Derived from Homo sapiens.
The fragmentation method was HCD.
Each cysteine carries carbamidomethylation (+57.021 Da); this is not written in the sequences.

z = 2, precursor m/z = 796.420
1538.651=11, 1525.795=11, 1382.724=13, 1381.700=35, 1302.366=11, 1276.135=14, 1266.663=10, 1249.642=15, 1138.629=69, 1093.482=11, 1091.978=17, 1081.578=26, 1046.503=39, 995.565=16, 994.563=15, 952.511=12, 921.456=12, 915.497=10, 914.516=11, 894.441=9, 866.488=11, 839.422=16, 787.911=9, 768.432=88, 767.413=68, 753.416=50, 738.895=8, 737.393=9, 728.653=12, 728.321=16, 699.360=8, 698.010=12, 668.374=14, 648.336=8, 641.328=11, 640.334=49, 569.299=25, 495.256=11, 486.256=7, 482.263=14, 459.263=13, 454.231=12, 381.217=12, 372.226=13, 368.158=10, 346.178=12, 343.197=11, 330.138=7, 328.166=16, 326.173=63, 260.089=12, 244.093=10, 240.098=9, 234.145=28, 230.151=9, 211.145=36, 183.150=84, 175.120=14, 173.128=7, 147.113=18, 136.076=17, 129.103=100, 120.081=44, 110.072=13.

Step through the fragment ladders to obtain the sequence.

From precursor m/z 796.420 and charge 2+, the neutral mass comes to 1590.825 Da.

Series: y; read from: C-terminus; start: water plus a proton (19.018):
y1 147.113: +128.095 = K
y2 234.145: +87.032 = S
y3 381.217: +147.072 = F
y4 482.263: +101.046 = T
y5 569.299: +87.036 = S
y6 640.334: +71.035 = A
y7 753.416: +113.082 = L/I
y8 866.488: +113.072 = L/I
y? 994.563: +128.075 = a mass that would fit K, or Q, or A + G
y? 1081.578: +87.015 = S
y? 1266.663: +185.085 = a mass that would fit A + N, or G + Q
y? 1381.700: +115.037 = D
From the final y ion to the full peptide (MH+): 210.13 = a mass that would fit L/I + P

b ions read from the N-terminal end; the starting point is a proton (1.007):
b2 211.145: +210.138 = a mass that would fit L/I + P
b3 326.173: +115.028 = D
b4 454.231: +128.058 = Q
b? 839.422: +385.191 = a gap, not read here
b? 952.511: +113.089 = L/I

Across the two ladders, b 454.231 to the complement of y 1081.578: 57.03 = G

What the steps support is <gap 210.138>DQGS<gap 128.075>LLASTFSK; they leave the rest open. Read L as L or I.

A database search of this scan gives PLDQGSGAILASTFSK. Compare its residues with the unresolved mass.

- PL: calculated 210.137, observed 210.138
- GA: calculated 128.059, observed 128.075
Whole peptide: calculated 1590.825 Da, measured 1590.825.

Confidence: 99%
Fragment annotation:
m/z 120.081: immonium F
m/z 129.103: y1-18
m/z 147.113: y1
m/z 183.150: a2
m/z 211.145: b2
m/z 234.145: y2
m/z 244.093: DQ internal
m/z 326.173: b3
m/z 381.217: y3
m/z 454.231: b4
m/z 482.263: y4
m/z 569.299: y5
m/z 640.334: y6
m/z 738.895: y15-18^2
m/z 753.416: y7
m/z 787.911: precursor-17^2
m/z 839.422: b9
m/z 866.488: y8
m/z 952.511: b10
m/z 994.563: y10
m/z 995.565: y10 isotope
m/z 1081.578: y11
m/z 1138.629: y12
m/z 1249.642: y13-17
m/z 1266.663: y13
m/z 1381.700: y14